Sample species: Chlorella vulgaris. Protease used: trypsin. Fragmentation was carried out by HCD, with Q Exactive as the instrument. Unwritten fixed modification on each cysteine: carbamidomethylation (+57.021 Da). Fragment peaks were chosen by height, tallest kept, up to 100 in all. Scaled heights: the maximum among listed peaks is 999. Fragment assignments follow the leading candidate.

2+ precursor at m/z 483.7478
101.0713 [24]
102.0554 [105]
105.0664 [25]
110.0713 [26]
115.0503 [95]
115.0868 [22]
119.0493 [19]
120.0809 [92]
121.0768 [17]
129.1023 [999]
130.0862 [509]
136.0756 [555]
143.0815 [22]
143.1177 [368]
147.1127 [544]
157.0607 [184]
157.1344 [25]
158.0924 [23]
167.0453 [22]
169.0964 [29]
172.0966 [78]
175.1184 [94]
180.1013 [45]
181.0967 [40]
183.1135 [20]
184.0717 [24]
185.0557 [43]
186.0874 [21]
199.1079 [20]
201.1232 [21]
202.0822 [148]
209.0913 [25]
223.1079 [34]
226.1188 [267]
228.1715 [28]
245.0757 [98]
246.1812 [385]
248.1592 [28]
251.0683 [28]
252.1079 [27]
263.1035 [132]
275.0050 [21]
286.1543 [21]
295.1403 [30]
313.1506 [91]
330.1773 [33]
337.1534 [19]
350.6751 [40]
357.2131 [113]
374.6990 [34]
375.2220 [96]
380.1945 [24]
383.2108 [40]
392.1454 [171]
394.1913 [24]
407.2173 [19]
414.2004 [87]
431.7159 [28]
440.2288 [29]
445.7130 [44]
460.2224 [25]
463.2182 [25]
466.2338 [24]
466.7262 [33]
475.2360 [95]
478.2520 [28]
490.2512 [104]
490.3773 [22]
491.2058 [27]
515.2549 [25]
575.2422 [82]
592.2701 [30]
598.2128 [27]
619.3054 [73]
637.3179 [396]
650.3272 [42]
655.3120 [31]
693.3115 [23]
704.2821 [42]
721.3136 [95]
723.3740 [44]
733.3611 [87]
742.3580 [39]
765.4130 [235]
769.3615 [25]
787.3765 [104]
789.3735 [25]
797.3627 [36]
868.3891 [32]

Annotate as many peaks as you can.
  147.1127 y1
  246.1812 y2
  375.2220 y3
  490.2512 y4
  637.3179 y5
  765.4130 y6
  383.2108 y6++
  440.2288 y7++
  202.0822 b2
  330.1773 b3
  592.2701 b5
  721.3136 b6
  129.1023 y1-H2O
  130.0862 y1-NH3
  228.1715 y2-H2O
  357.2131 y3-H2O
  619.3054 y5-H2O
  374.6990 y6-NH3++
  431.7159 y7-NH3++
  184.0717 b2-H2O
  185.0557 b2-NH3
  313.1506 b3-NH3
  460.2224 b4-NH3
  575.2422 b5-NH3
  704.2821 b6-NH3
  475.2360 precursor-NH3++
  245.0757 int DE
  263.1035 int FD
  392.1454 int FDE
  102.0554 imm. E
  120.0809 imm. F

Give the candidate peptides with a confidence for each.
1) SNKFDEVK (0.99)

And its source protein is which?
Antifreeze protein (D9Q98_008220, A0A9D4TG85), residues 150 to 157; it is shared, with other genes numbering 9.